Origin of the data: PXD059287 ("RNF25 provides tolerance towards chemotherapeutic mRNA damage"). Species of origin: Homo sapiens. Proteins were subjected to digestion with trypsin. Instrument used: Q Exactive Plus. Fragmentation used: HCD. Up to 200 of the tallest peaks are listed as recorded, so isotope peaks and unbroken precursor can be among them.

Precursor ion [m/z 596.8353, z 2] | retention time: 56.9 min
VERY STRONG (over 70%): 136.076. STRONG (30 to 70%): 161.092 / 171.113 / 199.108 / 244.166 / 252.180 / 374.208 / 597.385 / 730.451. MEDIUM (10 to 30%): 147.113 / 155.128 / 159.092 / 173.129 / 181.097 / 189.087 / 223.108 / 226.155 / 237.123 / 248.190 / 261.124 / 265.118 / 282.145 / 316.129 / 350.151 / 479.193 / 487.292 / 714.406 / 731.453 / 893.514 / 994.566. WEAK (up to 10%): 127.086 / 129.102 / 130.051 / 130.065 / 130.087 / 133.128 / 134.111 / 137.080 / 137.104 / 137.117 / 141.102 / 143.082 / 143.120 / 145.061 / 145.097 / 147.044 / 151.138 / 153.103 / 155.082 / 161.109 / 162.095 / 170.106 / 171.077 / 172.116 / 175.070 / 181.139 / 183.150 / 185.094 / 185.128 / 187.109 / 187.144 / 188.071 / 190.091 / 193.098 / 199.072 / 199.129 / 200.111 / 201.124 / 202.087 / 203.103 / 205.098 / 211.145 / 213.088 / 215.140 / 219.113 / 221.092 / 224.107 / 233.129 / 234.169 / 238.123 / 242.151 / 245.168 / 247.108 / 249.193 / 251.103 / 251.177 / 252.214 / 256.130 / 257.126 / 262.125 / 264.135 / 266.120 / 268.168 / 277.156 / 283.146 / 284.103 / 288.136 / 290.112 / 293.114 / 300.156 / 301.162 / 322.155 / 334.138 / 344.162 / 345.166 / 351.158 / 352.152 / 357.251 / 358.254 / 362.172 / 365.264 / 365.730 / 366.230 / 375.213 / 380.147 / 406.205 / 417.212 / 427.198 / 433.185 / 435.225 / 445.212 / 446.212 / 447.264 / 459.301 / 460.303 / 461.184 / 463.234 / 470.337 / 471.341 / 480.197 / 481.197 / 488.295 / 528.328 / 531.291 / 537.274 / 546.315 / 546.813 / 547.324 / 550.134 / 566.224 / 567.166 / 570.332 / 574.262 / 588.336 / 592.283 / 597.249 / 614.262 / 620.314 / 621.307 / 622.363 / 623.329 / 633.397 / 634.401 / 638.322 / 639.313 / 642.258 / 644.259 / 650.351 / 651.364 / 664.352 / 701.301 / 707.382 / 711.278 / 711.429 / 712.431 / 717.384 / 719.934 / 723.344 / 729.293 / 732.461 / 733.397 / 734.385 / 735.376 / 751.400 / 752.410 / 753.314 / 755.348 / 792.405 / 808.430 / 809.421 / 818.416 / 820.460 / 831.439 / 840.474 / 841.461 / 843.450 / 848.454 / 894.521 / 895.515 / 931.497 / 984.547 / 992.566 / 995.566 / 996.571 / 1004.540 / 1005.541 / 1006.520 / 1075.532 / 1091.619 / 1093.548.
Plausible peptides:
#1 TPTYPYLLPK (confidence 99%)
Modifications: none
Formula: C59H89N11O15
Calculated monoisotopic mass: 1191.6540 Da
Mass error: +1.7 ppm
Source protein: Phospholipase D2 (PLD2, O14939)
Position in protein: 575-584
Residues whose order the peaks leave open: none
Ion assignments:
147.113: y1
244.166: y2
357.251: y3
470.337: y4
633.397: y5
730.451: y6
365.730: y6(2+)
893.514: y7
447.264: y7(2+)
994.566: y8
1091.619: y9
546.315: y9(2+)
199.108: b2
300.156: b3
723.344: b6
129.102: y1-18
130.087: y1-17
226.155: y2-18
181.097: b2-18
282.145: b3-18
445.212: b4-18
818.416: b7-18
931.497: b8-18
171.113: a2
344.162: internal-PTY-18
362.172: internal-PTY
374.208: internal-PYL
487.292: internal-PYLL
537.274: internal-YPYL
735.376: internal-PTYPYL
136.076: Y immonium
137.080: Y immonium iso1
172.116: a2 iso1
200.111: b2 iso1
245.168: y2 iso1
283.146: b3-18 iso1
301.162: b3 iso1
345.166: internal-PTY-18 iso1
358.254: y3 iso1
366.230: y6(2+) iso1
375.213: internal-PYL iso1
446.212: b4-18 iso1
471.341: y4 iso1
488.295: internal-PYLL iso1
546.813: y9(2+) iso1
634.401: y5 iso1
731.453: y6 iso1
732.461: y6 iso2
894.521: y7 iso1
995.566: y8 iso1
996.571: y8 iso2